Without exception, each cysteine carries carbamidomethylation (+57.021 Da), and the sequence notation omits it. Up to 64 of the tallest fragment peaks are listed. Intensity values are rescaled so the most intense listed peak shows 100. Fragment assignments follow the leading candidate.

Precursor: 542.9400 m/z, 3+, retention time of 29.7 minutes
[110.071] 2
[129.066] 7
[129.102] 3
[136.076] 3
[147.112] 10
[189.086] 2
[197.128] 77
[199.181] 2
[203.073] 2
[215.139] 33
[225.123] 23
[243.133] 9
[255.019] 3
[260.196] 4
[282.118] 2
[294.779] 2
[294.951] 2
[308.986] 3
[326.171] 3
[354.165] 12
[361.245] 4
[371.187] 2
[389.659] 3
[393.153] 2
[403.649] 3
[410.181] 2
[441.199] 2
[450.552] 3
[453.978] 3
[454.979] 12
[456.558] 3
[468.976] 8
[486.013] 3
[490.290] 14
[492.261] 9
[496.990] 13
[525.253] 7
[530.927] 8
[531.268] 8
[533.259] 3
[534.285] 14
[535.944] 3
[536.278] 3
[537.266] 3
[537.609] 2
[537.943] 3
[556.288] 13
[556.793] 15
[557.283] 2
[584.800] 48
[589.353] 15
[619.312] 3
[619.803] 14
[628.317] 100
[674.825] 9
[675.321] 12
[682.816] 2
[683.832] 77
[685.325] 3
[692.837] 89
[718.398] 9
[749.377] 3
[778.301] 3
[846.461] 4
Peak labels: y1 = 147.112; y2 = 260.196; y3 = 361.245; y4 = 490.290; y5 = 589.353; y6 = 718.398; y7 = 846.461; y9^2+ = 556.288; y10^2+ = 584.800; y11^2+ = 628.317; y12^2+ = 692.837; y13^2+ = 749.377; b3 = 371.187; y1-H2O = 129.102; y11-H2O^2+ = 619.312; y11-NH3^2+ = 619.803; y12-H2O^2+ = 683.832; b2-NH3 = 225.123; b3-NH3 = 354.165; b4-NH3 = 441.199; internal TL-H2O = 197.128; internal TL = 215.139; internal IE = 243.133; internal SGH = 282.118; imm(H) = 110.071; y9^2+ isotope = 556.793
Candidate: QIESGHQQEVETLK picked at isotope +1
Chance of being right: 0.65
Other contenders: Q[Deamidated]IESGHQQEVETLK, 0.25
Protein: Phosphatidylinositol-3,5-bisphosphate 3-phosphatase MTMR3 (MTMR3, Q13615); Location: 1033-1046; Species: Homo sapiens

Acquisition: The biological source of the sample is Homo sapiens. Enzyme: trypsin. Ion dissociation was performed by HCD.